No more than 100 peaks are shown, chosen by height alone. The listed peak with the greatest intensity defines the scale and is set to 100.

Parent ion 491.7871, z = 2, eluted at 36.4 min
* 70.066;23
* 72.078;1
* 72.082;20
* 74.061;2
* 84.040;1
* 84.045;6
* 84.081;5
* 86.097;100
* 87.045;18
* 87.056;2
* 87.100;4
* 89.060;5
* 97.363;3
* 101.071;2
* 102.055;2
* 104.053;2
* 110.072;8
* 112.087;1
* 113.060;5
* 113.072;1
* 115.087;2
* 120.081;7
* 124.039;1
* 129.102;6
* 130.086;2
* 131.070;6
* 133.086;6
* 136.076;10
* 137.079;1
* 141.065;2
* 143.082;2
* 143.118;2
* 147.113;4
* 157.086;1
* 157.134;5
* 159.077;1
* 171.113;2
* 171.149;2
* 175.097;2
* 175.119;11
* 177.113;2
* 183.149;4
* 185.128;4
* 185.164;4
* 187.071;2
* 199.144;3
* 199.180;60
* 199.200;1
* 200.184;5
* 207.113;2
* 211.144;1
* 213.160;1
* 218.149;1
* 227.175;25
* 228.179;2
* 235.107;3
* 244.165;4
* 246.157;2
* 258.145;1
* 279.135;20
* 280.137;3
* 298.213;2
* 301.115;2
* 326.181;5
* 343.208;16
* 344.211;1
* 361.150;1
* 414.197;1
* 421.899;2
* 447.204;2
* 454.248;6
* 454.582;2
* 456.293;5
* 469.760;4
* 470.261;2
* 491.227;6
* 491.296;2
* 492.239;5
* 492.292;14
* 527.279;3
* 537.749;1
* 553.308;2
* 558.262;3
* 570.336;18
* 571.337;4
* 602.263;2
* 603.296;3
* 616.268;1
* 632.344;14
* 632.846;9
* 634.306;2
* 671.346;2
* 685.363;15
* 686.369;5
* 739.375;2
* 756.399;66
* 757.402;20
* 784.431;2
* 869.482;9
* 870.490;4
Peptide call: LLADNLPAR
How sure: high, 99%
Modifications: none
Bond coverage: 8 of 8
Protein: AMP-dependent synthetase and ligase (Pden_1292, A1B1K3)
Protein positions: 12-20
Taxon: Paracoccus denitrificans
Measured neutral mass: 981.560 Da
Residues whose order the peaks leave open: none
What each peak is: immonium P 70.066, immonium L/I 86.097, immonium N 87.056, immonium L/I 13C 87.100, immonium R-NH3 112.087, LA-CO internal 157.134, AD-CO internal 159.077, y1 175.119, LP-CO internal 183.149, LA internal 185.128, AD internal 187.071, a2 199.180, a2 13C 200.184, LP internal 211.144, b2 227.175, b2 13C 228.179, y2 246.157, b3 298.213, ADN internal 301.115, y3-NH3 326.181, y3 343.208, y3 13C 344.211, LADN internal 414.197, y4 456.293, b5 527.279, y5-NH3 553.308, y5 570.336, y5 13C 571.337, y6 685.363, y6 13C 686.369, y7-NH3 739.375, y7 756.399, y7 13C 757.402, y8 869.482, y8 13C 870.490

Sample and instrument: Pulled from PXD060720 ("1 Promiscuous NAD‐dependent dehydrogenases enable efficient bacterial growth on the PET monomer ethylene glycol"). Source organism: Paracoccus denitrificans SD1. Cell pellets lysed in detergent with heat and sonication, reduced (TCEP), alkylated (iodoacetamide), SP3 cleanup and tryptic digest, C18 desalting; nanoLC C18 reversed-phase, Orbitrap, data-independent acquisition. Conditions of this sample: material: cells. The proteins underwent trypsin digestion. Spectra from Orbitrap Exploris 480, fragmentation method HCD.